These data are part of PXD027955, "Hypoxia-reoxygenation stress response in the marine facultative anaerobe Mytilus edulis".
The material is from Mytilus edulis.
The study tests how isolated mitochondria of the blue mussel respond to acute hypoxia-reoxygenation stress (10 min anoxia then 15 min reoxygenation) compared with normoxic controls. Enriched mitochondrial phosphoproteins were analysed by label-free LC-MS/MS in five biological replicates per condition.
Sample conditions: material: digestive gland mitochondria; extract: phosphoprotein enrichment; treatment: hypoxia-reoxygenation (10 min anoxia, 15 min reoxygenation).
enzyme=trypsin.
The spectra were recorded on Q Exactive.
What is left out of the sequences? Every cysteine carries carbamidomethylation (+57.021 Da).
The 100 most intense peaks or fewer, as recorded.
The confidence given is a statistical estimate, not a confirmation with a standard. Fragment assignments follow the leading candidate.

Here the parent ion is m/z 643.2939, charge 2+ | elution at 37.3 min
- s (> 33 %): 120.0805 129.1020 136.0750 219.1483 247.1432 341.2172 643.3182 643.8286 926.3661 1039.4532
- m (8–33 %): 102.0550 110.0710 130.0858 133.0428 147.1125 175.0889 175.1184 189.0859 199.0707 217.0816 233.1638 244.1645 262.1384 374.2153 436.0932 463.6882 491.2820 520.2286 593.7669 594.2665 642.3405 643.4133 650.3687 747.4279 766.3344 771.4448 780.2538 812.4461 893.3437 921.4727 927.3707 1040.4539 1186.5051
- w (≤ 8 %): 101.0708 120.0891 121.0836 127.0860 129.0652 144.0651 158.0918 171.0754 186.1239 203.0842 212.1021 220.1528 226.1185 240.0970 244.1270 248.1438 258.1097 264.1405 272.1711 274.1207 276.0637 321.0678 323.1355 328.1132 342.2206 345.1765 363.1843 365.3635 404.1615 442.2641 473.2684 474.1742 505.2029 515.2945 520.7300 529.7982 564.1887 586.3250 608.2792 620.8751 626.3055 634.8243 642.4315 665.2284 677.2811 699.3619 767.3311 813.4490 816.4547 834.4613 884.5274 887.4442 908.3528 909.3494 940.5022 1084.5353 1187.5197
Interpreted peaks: y1 147.1125, y2 262.1384, y3 363.1843, y4 491.2820, y6 766.3344, y7 926.3661, y7++ 463.6882, y8 1039.4532, y8++ 520.2286, y9 1186.5051, y9++ 593.7669, b2 247.1432, y1-H2O 129.1020, y1-NH3 130.0858, y2-H2O 244.1270, y3-H2O 345.1765, y4-H2O 473.2684, y7-H2O 908.3528, a2 219.1483, internal TD-CO 189.0859, internal TD-H2O 199.0707, internal TD 217.0816, internal LC 274.1207, internal CD 276.0637, internal CC 321.0678, internal CDK 404.1615, internal CCD 436.0932, internal CDKT 505.2029, internal CCDK 564.1887, immonium F 120.0805, immonium C(cam) 133.0428, immonium F M+1 121.0836, a2 M+1 220.1528, b2 M+1 248.1438, y8++ M+1 520.7300, y9++ M+1 594.2665, y6 M+1 767.3311, y7-H2O M+1 909.3494, y7 M+1 927.3707, y8 M+1 1040.4539
Suggested sequence: VFLCCDKTDK
Certainty: 90%
Also possible: none close
Modified residues: only the fixed ones | Chemical formula: C54H88N14O18S2 | Bond coverage: 8 of 9 | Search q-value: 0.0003 | Measured neutral mass: 1284.573 Da